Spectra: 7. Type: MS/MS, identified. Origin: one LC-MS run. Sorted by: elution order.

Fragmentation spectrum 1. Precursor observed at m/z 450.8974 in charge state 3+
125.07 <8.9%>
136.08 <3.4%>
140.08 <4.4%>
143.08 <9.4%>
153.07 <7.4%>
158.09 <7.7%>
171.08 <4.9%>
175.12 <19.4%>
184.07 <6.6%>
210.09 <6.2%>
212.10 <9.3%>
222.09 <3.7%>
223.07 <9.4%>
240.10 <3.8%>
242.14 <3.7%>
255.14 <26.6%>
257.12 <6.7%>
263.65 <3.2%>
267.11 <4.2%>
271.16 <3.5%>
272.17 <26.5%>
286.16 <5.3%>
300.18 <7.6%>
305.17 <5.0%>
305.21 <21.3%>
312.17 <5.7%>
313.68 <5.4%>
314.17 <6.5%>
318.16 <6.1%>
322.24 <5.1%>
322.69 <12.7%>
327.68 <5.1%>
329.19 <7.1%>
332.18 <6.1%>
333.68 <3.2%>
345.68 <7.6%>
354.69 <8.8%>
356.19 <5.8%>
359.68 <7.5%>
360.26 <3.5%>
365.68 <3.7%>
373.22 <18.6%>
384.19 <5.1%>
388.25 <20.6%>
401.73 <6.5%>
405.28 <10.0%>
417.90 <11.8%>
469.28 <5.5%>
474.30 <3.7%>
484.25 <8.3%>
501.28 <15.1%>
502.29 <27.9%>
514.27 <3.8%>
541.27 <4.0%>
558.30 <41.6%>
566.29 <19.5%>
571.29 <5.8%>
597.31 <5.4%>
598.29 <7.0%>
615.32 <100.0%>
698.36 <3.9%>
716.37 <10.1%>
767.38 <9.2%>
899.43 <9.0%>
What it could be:
1. (tmtpro)-M(ox)NS(-h2o)TGGQTPR [good, 90%]
From protein: Protein IWS1 homolog (IWS1, Q96ST2); Order not shown by the fragments: none
Ions assigned:
175.12: y1+ +R
272.17: y2+ +P
373.22: y3+ +T
501.28: y4+ +Q
558.30: y5+ +G
615.32: y6+ +G
716.37: y7+ +T
899.43: y9+ +NS(-h2o)
566.29: b2+ +(tmtpro)-M(ox)N
158.09: y1-NH3+
255.14: y2-NH3+
356.19: y3-NH3+
484.25: y4-NH3+
242.14: y4-H2O++
541.27: y5-NH3+
597.31: y6-H2O+
598.29: y6-NH3+
698.36: y7-H2O+
767.38: y8-H2O+
384.19: y8-H2O++
502.29: b2-CH4SO+
143.08: int(S(-h2o)T-CO)
153.07: int(S(-h2o)T-H2O)
171.08: int(S(-h2o)T)
184.07: int(NS(-h2o))
305.21: cleaved tag

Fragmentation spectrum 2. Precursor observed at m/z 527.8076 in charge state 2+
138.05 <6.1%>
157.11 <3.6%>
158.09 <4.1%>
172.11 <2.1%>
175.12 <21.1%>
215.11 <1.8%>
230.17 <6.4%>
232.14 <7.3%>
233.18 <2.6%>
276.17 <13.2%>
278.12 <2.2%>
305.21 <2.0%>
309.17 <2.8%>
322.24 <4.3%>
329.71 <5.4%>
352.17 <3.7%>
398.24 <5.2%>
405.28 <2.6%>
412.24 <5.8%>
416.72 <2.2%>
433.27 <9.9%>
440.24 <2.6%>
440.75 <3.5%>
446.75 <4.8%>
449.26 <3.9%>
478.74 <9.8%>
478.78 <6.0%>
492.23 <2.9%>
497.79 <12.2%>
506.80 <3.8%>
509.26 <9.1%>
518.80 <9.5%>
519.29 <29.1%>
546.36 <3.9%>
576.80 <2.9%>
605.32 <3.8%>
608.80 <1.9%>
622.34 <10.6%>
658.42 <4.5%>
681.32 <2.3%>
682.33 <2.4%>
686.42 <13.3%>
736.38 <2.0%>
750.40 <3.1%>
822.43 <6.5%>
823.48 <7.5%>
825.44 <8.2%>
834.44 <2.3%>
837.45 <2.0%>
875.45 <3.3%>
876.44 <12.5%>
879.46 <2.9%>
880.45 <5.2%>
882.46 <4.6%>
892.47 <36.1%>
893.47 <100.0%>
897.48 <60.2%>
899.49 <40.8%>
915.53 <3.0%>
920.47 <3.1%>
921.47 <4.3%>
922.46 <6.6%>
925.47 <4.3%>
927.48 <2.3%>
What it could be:
1. (tmtpro)-QIS(-h2o)AHGR [good, 90%]
From protein: Serine/threonine-protein kinase DCLK2 (DCLK2, Q8N568); Order not shown by the fragments: none
Ions assigned:
175.12: y1+ +R
232.14: y2+ +G
440.24: y4+ +AH
509.26: y5+ +S(-h2o)
622.34: y6+ +I
433.27: b1+ +(tmtpro)-Q
546.36: b2+ +I
686.42: b4+ +S(-h2o)A
823.48: b5+ +H
412.24: b5++
440.75: b6++ +G
157.11: y1-H2O+
158.09: y1-NH3+
215.11: y2-NH3+
352.17: y3-NH3+
492.23: y5-NH3+
605.32: y6-NH3+
405.28: a1+
658.42: a4+
518.80: parent-H2O++
519.29: parent-NH3++
278.12: int(S(-h2o)AH)
305.21: cleaved tag

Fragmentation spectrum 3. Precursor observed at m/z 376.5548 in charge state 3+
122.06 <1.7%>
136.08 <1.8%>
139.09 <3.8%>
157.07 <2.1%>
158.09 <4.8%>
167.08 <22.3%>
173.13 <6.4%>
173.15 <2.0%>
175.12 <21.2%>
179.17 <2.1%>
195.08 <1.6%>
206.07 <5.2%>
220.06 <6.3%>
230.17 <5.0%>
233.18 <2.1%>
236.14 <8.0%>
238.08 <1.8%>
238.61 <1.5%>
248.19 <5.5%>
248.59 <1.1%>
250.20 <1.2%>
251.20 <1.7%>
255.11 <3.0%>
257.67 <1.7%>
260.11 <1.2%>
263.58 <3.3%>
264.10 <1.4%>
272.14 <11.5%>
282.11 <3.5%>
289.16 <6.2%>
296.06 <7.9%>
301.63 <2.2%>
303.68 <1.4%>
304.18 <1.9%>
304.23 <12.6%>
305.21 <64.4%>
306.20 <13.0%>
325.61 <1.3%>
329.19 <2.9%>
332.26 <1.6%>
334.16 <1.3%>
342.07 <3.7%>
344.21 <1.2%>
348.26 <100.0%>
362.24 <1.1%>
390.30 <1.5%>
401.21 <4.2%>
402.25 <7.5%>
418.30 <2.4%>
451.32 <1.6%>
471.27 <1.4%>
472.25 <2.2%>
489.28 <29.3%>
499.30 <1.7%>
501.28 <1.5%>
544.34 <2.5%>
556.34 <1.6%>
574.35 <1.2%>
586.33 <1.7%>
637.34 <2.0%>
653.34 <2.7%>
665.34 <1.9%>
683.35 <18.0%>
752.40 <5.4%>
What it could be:
1. (tmtpro)-APS(-h2o)PSINR [good, 90%]
From protein: Rab5 GDP/GTP exchange factor (RABGEF1, Q9UJ41); Order not shown by the fragments: P2-S3
Ions assigned:
175.12: y1+ +R
289.16: y2+ +N
402.25: y3+ +I
489.28: y4+ +S
586.33: y5+ +P
752.40: y7+ +PS(-h2o)
158.09: y1-NH3+
272.14: y2-NH3+
471.27: y4-H2O+
472.25: y4-NH3+
236.14: y4-H2O++
637.34: y6-H2O+
348.26: a1+
139.09: int(PS(-h2o)-CO)
167.08: int(PS(-h2o))
305.21: cleaved tag

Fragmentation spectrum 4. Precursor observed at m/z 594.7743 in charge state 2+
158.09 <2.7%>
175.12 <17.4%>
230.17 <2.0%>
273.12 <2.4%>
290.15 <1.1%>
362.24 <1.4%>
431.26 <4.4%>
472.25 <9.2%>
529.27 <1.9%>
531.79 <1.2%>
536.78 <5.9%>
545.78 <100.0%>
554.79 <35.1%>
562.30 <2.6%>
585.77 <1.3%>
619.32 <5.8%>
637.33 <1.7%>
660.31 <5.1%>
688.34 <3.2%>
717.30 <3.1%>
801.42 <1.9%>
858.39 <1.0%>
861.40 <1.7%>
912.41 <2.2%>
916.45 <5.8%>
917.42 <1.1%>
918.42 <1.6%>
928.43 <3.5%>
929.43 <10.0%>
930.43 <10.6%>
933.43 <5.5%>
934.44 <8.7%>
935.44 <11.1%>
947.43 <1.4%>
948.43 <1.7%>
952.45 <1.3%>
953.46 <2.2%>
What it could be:
1. (tmtpro)-GS(ph)PC(cam)LDR [firm, 99%]
From protein: Tensin-1 (TNS1, Q9HBL0); Specificity: one end was not made by the enzyme; Order not shown by the fragments: P3-L5
Ions assigned:
175.12: y1+ +R
290.15: y2+ +D
660.31: y5+ +PC(cam)L
362.24: b1+ +(tmtpro)-G
158.09: y1-NH3+
273.12: y2-NH3+
431.26: b2-H3PO4+
688.34: b4-H3PO4+
801.42: b5-H3PO4+
916.45: b6-H3PO4+
545.78: parent-H3PO4++
585.77: parent-H2O++

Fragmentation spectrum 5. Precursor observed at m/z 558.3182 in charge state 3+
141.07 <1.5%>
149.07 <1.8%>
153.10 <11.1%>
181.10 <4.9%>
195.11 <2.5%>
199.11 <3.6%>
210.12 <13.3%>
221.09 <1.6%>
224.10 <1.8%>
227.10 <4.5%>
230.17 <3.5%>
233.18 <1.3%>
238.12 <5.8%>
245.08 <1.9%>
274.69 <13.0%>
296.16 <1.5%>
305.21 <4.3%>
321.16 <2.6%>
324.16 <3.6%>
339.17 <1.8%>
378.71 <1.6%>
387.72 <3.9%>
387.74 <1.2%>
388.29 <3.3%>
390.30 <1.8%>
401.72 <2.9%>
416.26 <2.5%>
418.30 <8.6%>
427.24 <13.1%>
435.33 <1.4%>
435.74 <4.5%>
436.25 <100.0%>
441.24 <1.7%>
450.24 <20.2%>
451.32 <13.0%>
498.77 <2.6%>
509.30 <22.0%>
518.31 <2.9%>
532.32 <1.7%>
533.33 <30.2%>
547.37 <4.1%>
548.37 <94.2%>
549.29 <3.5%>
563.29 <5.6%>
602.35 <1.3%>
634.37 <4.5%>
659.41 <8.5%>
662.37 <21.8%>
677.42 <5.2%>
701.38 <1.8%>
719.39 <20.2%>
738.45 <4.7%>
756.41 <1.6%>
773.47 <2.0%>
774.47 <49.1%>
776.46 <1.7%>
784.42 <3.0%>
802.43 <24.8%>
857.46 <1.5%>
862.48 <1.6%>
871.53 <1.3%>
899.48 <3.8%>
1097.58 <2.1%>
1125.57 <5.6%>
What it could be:
1. (tmtpro)-LDEGT(-h2o)PPEPK(tmtpro) [good, 90%]
From protein: Talin-2 (TLN2, Q9Y4G6); Order not shown by the fragments: none
Ions assigned:
451.32: y1+ +K(tmtpro)
548.37: y2+ +P
274.69: y2++
677.42: y3+ +E
774.47: y4+ +P
387.74: y4++
418.30: b1+ +(tmtpro)-L
533.33: b2+ +D
662.37: b3+ +E
719.39: b4+ +G
802.43: b5+ +T(-h2o)
899.48: b6+ +P
1125.57: b8+ +PE
659.41: y3-H2O+
701.38: b4-H2O+
784.42: b5-H2O+
390.30: a1+
634.37: a3+
1097.58: a8+
141.07: int(GT(-h2o))
153.10: int(T(-h2o)P-CO)
181.10: int(T(-h2o)P)
195.11: int(PP)
199.11: int(PE-CO)
227.10: int(PE)
238.12: int(GT(-h2o)P)
245.08: int(DE)
324.16: int(PPE)
305.21: cleaved tag

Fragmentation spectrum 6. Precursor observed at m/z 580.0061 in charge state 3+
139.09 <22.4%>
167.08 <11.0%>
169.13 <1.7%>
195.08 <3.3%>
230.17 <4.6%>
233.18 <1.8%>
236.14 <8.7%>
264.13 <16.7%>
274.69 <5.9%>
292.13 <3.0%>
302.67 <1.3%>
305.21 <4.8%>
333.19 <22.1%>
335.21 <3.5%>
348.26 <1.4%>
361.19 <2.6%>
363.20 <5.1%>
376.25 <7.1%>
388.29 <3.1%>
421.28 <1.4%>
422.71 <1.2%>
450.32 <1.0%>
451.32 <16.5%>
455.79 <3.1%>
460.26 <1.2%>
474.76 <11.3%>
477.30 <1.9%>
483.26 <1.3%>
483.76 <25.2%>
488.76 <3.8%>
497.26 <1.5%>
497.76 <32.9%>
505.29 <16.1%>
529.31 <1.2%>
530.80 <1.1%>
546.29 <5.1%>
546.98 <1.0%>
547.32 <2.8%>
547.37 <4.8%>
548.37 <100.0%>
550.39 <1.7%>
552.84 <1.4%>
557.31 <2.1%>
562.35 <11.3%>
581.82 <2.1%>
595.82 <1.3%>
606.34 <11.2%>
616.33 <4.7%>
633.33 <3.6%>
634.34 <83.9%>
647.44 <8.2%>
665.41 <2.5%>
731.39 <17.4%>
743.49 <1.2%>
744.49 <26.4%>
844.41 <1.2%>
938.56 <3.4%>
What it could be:
1. (tmtpro)-AEEPPS(-h2o)PPVPK(tmtpro) [good, 90%]
From protein: DDB1- and CUL4-associated factor 5 (DCAF5, Q96JK2); Order not shown by the fragments: none
Ions assigned:
451.32: y1+ +K(tmtpro)
548.37: y2+ +P
274.69: y2++
647.44: y3+ +V
744.49: y4+ +P
421.28: y5++ +P
455.79: y6++ +S(-h2o)
552.84: y8++ +PP
376.25: b1+ +(tmtpro)-A
505.29: b2+ +E
634.34: b3+ +E
731.39: b4+ +P
616.33: b3-H2O+
348.26: a1+
477.30: a2+
606.34: a3+
139.09: int(PS(-h2o)-CO)
167.08: int(PS(-h2o))
264.13: int(PPS(-h2o))
361.19: int(PPS(-h2o)P)
363.20: int(S(-h2o)PPV)
460.26: int(PS(-h2o)PPV)
557.31: int(PPS(-h2o)PPV)
305.21: cleaved tag

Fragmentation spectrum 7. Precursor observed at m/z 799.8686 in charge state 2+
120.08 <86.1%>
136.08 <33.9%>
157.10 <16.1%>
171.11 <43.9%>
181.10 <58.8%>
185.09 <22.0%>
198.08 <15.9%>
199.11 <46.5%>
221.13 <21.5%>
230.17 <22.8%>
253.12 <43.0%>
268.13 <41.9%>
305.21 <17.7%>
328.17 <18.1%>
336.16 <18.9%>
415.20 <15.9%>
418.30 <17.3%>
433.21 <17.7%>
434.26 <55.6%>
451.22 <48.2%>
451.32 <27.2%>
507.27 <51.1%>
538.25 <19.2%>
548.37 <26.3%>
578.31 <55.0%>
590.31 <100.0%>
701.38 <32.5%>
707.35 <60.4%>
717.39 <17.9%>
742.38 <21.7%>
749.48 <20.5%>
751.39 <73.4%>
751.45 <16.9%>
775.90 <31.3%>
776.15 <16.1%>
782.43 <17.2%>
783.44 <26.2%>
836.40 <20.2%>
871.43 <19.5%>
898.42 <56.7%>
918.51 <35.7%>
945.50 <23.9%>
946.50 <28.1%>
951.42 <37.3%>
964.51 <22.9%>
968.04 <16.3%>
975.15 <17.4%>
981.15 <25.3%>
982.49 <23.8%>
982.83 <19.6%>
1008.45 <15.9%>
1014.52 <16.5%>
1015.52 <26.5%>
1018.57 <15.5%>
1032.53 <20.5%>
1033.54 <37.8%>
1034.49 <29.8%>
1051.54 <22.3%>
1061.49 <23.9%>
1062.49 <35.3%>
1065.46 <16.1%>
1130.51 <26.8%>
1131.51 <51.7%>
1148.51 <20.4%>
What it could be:
1. (tmtpro)-ESS(ph)PLYSPTFS [good, 85%]
2. (tmtpro)-ES(ph)SPLYSPTFS [speculative, 10%]
From protein: Microtubule-associated protein 1B (MAP1B, P46821); Specificity: one end was not made by the enzyme; Order not shown by the fragments: S2-L5, P8-T9, F10-S11
Ions assigned, assuming the first:
253.12: y2+ +FS
451.22: y4+ +PT
538.25: y5+ +S
434.26: b1+ +(tmtpro)-E
898.42: b5+
1061.49: b6+ +Y
336.16: y3-H2O+
433.21: y4-H2O+
590.31: b3-H3PO4+
1130.51: b7-H2O+
120.08: imm F
136.08: imm Y
305.21: cleaved tag

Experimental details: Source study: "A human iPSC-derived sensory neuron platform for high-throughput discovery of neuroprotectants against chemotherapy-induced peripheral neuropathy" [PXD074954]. The material is from Homo sapiens. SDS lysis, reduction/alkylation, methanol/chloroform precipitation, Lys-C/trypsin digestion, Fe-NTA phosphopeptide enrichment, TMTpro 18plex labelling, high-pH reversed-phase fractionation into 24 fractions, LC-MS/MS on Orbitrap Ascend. Protein digestion was performed with trypsin. The mass spectrometer used was Orbitrap Ascend, with HCD as the fragmentation method.